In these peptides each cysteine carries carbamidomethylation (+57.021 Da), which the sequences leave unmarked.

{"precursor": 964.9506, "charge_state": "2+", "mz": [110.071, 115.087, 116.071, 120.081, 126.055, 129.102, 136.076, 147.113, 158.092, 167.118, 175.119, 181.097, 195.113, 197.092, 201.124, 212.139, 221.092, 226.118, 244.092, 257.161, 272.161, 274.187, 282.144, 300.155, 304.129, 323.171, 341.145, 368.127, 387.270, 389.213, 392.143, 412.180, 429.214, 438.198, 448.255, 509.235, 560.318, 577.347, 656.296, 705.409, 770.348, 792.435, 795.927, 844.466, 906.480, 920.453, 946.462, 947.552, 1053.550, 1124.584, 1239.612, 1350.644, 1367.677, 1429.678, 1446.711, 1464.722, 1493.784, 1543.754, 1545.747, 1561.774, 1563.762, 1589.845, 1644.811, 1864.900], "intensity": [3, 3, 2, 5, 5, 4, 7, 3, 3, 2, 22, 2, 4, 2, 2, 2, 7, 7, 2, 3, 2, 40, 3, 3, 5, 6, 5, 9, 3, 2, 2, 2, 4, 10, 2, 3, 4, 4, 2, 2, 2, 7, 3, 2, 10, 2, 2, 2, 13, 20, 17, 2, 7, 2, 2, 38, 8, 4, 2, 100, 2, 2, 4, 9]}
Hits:
* YGM[+15.9949]PPQDAFNSQW[+3.9949]LVR	probable
Theoretical neutral mass: 1927.8887 Da
Explained intensity: 82%
Bonds covered: 14 of 15
Measured neutral mass: 1927.887 Da
Assignments:
- 1561.77: y13+
- 274.19: y2+
- 1464.72: y12+
- 175.12: y1+
- 1124.58: y9+
- 1239.61: y10+
- 1053.55: y8+
- 438.20: internal PPQD
- 906.48: y7+
- 368.13: b3+
- 221.09: b2+
- 792.44: y6+
- 136.08: imm. Y
- 226.12: internal PQ
- 1367.68: y11+
- 323.17: internal PPQ
- 120.08: imm. F
- 341.15: internal PQD
- 304.13: b3-CH4SO+
- 195.11: internal PP
- 560.32: y4-NH3+
- 1543.75: y13-H2O+
- 577.35: y4+
- 1644.81: y14-CH4SO+
- 387.27: y3+
- 509.24: internal PPQDA
- 257.16: y2-NH3+
- 158.09: y1-NH3+
- 1446.71: y12-H2O+
- 167.12: internal PP-CO
- 1350.64: y11-NH3+
- 705.41: y5+
- 244.09: internal QD
- 412.18: internal PQDA

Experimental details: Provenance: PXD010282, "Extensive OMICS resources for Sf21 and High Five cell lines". The study covers Spodoptera frugiperda and Trichoplusia ni. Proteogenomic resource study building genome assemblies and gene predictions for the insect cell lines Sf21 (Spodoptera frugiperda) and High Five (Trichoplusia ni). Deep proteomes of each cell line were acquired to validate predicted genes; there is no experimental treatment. The sample: strain: Sf21; material: cells; extract: tryptic peptides, high pH reversed-phase prefractionated; method: MaxQuant Andromeda peak list, HCD FTMS. Enzymatic digestion was performed using trypsin. Charge deconvolution was applied to those fragments whose charge was readable.